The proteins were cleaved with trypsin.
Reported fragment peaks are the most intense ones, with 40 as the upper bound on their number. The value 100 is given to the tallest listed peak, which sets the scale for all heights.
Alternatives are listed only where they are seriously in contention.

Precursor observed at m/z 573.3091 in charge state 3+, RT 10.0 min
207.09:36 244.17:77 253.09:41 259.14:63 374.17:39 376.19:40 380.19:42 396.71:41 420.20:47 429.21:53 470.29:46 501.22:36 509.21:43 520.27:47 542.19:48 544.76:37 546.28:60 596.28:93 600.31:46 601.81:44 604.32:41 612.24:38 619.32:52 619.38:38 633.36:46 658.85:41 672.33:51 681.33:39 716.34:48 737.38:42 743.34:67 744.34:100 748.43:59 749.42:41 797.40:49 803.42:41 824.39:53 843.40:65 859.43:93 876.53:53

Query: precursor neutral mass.
A neutral mass of 1716.905 Da follows from (m/z − 1.00728) × 3.

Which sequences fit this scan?
IEHSFEVKEYVLPK (prob. 0.99)

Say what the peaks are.
b5-H2O at 596.28, y2 at 244.17, b6 at 743.34, y6 at 748.43, y7 at 876.53, b7-H2O at 824.39, b11-H2O++ at 672.33, int. VKEY at 520.27, b3 at 380.19, int. FEV at 376.19, b11++ at 681.33, y5 at 619.38

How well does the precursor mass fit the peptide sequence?
Compared with the calculated m/z (573.3102), the error amounts to -1.9 ppm.

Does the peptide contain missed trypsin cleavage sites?
1 left uncut: after K8.